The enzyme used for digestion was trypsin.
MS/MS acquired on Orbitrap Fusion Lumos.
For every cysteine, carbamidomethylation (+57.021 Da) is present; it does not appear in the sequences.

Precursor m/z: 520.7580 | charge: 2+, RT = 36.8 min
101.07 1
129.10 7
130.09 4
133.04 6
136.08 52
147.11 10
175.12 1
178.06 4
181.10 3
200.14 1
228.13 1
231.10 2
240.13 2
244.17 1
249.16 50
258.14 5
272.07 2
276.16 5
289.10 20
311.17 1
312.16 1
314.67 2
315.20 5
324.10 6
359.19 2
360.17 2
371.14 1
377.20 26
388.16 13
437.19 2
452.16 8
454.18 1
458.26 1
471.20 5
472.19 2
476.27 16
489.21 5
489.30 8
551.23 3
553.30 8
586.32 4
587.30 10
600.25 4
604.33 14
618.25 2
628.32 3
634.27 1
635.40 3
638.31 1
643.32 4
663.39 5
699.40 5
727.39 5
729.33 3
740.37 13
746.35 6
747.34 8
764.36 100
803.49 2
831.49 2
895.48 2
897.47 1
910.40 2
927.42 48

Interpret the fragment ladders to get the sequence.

In neutral form, the 2+ precursor at m/z 520.7580 has a mass of 1039.501 Da.

We read the y series from the C-terminus, starting from water plus a proton (19.018):
y1 147.11: +128.09 = K
y2 276.16: +129.05 = E
y3 377.20: +101.04 = T
y4 476.27: +99.07 = V
y5 604.33: +128.06 = Q
y6 764.36: +160.03 = C(+57.02)
y7 927.42: +163.06 = Y
Delta mass, final y ion to intact peptide (MH+): 113.09 = L/I

Matched peptide: LYCQVTEK. Calculated mass: 1039.501 Da. The ladders do not distinguish L from I.

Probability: 99%
Fragment matches: [(129.10, "y1-18"), (130.09, "y1-17"), (133.04, "imm C(cam)"), (136.08, "imm Y"), (147.11, "y1"), (200.14, "internal-QV-28"), (228.13, "internal-QV"), (231.10, "internal-TE"), (249.16, "a2"), (258.14, "y2-18"), (276.16, "y2"), (289.10, "internal-CQ"), (324.10, "internal-YC"), (359.19, "y3-18"), (377.20, "y3"), (388.16, "internal-CQV"), (437.19, "b3"), (452.16, "internal-YCQ"), (458.26, "y4-18"), (476.27, "y4"), (489.21, "internal-CQVT"), (551.23, "internal-YCQV"), (586.32, "y5-18"), (587.30, "y5-17"), (604.33, "y5"), (746.35, "y6-18"), (764.36, "y6"), (910.40, "y7-17"), (927.42, "y7")]
Likely also present: RPNLM(+15.99)VPAK (2+, m/z 521.30): y3 315.20, b5 628.32, b6 727.39, b8 895.48